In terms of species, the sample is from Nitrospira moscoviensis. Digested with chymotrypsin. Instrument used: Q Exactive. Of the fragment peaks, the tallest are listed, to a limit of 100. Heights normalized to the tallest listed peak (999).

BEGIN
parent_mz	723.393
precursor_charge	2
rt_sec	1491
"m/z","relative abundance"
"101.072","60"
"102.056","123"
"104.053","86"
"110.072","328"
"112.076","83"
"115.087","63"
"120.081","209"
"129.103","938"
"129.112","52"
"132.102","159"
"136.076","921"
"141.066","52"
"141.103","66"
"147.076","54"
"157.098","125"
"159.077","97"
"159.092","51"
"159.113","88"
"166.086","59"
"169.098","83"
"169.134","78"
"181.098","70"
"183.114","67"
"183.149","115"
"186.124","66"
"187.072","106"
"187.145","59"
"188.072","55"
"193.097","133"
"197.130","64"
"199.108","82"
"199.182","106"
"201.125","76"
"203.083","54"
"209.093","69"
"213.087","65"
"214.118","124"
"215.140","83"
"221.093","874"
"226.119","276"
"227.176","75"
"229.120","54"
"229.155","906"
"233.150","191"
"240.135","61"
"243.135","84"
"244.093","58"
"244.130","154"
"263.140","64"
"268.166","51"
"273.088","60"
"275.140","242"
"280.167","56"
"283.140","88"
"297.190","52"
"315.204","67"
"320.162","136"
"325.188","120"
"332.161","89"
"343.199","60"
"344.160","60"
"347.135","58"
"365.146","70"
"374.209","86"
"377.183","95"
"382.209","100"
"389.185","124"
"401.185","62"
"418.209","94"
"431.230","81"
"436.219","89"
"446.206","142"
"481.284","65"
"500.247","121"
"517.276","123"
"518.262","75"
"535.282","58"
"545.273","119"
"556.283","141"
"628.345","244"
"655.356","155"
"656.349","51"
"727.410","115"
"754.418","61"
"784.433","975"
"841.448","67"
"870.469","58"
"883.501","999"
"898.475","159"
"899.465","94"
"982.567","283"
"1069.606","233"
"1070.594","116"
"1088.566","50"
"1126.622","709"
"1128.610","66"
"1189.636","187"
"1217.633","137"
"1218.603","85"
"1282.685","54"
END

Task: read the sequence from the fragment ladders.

The neutral mass is 1444.771 Da for the 2+ precursor at m/z 723.393.

With water plus a proton (19.018) as the starting point, the y ladder from the C-terminus reads:
y1 132.102: +113.084 = L/I
y2 229.155: +97.053 = P
y? 628.345: +399.190 = a gap of unknown composition
y? 727.410: +99.065 = V
y? 784.433: +57.023 = G
y? 883.501: +99.068 = V
y? 982.567: +99.066 = V
y? 1069.606: +87.039 = S
y? 1126.622: +57.016 = G
Delta (MH+ - last y): 319.16 = a gap consistent with R + Y

We read the b series from the N-terminus, starting from a proton (1.007):
b2 221.093: +220.086 = a gap consistent with G + Y
b3 320.162: +99.069 = V
b4 377.183: +57.021 = G
b? 1217.633: +840.450 = a gap of unknown composition
Spacing between the final b ion and MH+ minus water: 210.14 = a gap consistent with L/I + P

So far the sequence reads [gap 220.086]VGSVVGV[gap 399.190]PL, with masses in place of the unread parts. Mass does not tell L from I, so L stands for either.

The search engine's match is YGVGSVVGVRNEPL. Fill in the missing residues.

- YG: calculated 220.085, observed 220.086
- RNE: calculated 399.187, observed 399.190
The peptide's calculated mass is 1444.767 Da.

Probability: 99%
Peak labels: 102.056 = imm E; 129.103 = int(GV-CO); 132.102 = y1; 136.076 = imm Y; 157.098 = int(GV); 193.097 = a2; 203.083 = b2-H2O; 214.118 = int(GVG); 221.093 = b2; 226.119 = int(VGS-H2O); 229.155 = y2; 244.093 = int(NE); 244.130 = int(VGS); 320.162 = b3; 343.199 = int(VGSV); 377.183 = b4; 446.206 = b5-H2O; 545.273 = b6-H2O; 628.345 = y5; 727.410 = y6; 784.433 = y7; 883.501 = y8; 982.567 = y9; 1069.606 = y10; 1126.622 = y11; 1189.636 = a12; 1217.633 = b12